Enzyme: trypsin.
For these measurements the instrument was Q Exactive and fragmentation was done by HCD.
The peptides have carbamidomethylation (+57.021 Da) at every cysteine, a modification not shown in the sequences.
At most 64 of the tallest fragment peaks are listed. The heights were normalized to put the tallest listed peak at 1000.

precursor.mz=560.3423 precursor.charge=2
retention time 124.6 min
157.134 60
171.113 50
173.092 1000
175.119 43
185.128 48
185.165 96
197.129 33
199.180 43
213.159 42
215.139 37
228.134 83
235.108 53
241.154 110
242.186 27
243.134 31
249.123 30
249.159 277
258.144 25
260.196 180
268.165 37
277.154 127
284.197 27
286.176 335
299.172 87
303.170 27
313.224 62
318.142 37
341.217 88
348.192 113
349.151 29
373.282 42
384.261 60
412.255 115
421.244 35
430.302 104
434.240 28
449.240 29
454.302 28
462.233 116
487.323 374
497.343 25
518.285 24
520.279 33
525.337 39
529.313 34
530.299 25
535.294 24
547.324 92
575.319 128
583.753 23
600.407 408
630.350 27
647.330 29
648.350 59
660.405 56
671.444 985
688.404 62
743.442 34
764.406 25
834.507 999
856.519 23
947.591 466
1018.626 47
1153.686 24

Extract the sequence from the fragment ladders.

The neutral mass of the precursor (m/z 560.3423, 2+) is 1118.670 Da.

y series, C-terminal end first, starting from the mass of water plus a proton (19.018):
y2 260.196: +241.178 = a mass that would fit K + L/I
y3 373.282: +113.086 = L/I
y4 430.302: +57.020 = G
y5 487.323: +57.021 = G
y6 600.407: +113.084 = L/I
y7 671.444: +71.037 = A
y8 834.507: +163.063 = Y
y9 947.591: +113.084 = L/I
y10 1018.626: +71.035 = A
The gap from the last y ion to the whole peptide (MH+) is 101.05, which corresponds to T

b ladder from the N-terminus, baseline proton = 1.007:
b2 173.092: +172.085 = a mass that would fit A + T
b3 286.176: +113.084 = L/I
b4 449.240: +163.064 = Y
b5 520.279: +71.039 = A

What the steps support is TALYALGGL<gap 241.178>; they leave the rest open. I and L are not distinguished.

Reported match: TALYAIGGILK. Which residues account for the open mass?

241.178 = LK (calculated 241.179)
Its calculated mass is 1118.670 Da, and the precursor gives 1118.670.

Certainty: near certain
What each peak is: 173.092 is b2+ | 834.507 is y8+ | 671.444 is y7+ | 947.591 is y9+ | 600.407 is y6+ | 487.323 is y5+ | 286.176 is b3+ | 249.159 is internal-LY-CO | 260.196 is y2+ | 277.154 is internal-LY | 348.192 is internal-ALY | 430.302 is y4+ | 341.217 is internal-IGGI | 299.172 is internal-AIGG | 228.134 is internal-IGG | 157.134 is internal-AL-CO | 235.108 is internal-YA | 171.113 is internal-IG | 185.128 is internal-AL | 1018.626 is y10+ | 373.282 is y3+ | 268.165 is b3-H2O+ | 421.244 is a4+ | 520.279 is b5+ | 449.240 is b4+ | 284.197 is internal-GIL | 242.186 is y2-H2O+
Likely co-fragmented peptide: LVEIAPSLILTPEKR (3+), giving 175.119 is y1+ | 213.159 is b2+ | 529.313 is y4+ | 743.442 is y6+ | 856.519 is y7+ | 1153.686 is y10+